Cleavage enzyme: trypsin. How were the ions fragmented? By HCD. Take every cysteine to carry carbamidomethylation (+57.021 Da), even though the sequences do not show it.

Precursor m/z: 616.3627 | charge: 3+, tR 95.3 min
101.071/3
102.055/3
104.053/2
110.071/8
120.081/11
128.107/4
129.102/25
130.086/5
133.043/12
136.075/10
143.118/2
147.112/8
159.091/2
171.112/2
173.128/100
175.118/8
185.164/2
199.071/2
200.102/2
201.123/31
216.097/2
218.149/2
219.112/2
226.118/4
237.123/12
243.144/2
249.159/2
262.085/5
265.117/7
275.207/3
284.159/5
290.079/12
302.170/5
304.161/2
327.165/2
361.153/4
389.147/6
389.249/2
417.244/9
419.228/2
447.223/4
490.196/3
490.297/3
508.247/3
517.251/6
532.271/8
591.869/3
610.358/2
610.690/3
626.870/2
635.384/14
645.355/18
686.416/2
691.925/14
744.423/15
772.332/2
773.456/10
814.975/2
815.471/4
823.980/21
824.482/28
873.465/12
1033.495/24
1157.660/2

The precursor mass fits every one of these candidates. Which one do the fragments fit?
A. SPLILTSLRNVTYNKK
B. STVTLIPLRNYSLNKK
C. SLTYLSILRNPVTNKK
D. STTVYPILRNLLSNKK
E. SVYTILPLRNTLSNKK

Final answer: C, SLTYLSILRNPVTNKK. The b and y ions that match come to 3 for A, 3 for B, 12 for C, 4 for D and 5 for E.

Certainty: 0.99
Identified fragments: y1 at 147.11 | y2 at 275.21 | y3 at 389.25 | y4 at 490.30 | y6 at 686.42 | y10^2 at 591.87 | y11^2 at 635.38 | y12^2 at 691.93 | y13^2 at 773.46 | y14^2 at 823.98 | b2 at 201.12 | b3 at 302.17 | y1-H2O at 129.10 | y1-NH3 at 130.09 | y11-NH3^2 at 626.87 | y14-H2O^2 at 814.98 | y14-NH3^2 at 815.47 | b3-H2O at 284.16 | b4-H2O at 447.22 | a2 at 173.13 | prec-H2O^3 at 610.36 | prec-NH3^3 at 610.69 | TN internal at 216.10 | TY-CO internal at 237.12 | NK internal at 243.14 | TY internal at 265.12 | imm Y at 136.08 | y14^2 M+1 at 824.48